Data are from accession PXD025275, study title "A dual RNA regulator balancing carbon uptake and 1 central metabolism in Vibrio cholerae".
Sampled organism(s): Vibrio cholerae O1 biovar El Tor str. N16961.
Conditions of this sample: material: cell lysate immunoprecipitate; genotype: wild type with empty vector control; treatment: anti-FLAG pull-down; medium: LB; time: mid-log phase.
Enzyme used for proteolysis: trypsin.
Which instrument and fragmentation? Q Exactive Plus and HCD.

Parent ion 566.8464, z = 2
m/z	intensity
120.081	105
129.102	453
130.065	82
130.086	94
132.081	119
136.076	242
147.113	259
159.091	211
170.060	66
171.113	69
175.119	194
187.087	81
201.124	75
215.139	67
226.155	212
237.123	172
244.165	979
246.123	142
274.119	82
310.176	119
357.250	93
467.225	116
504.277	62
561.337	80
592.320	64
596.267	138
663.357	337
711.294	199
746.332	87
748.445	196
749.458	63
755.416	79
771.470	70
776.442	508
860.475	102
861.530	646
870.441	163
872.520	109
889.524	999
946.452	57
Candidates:
* (-17.03)-QLRPNAILPK [99%]
PTMs: cyclisation to pyroglutamate on the N-terminus
Formula: C52H89N15O13
Theoretical neutral mass: 1131.6764 Da
Mass error: +1.6 ppm
Backbone bonds with an ion: 5 of 9
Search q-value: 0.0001
Source protein: Large ribosomal subunit protein bL35 (rpmI, O68845)
Protein positions: 42-51
Species: Vibrio cholerae
Peak annotations: 129.102 y1-H2O | 130.086 y1-NH3 | 147.113 y1 | 226.155 y2-H2O | 244.165 y2 | 357.250 y3 | 592.320 b5 | 663.357 b6 | 748.445 a7 | 776.442 b7 | 861.530 a8 | 889.524 b8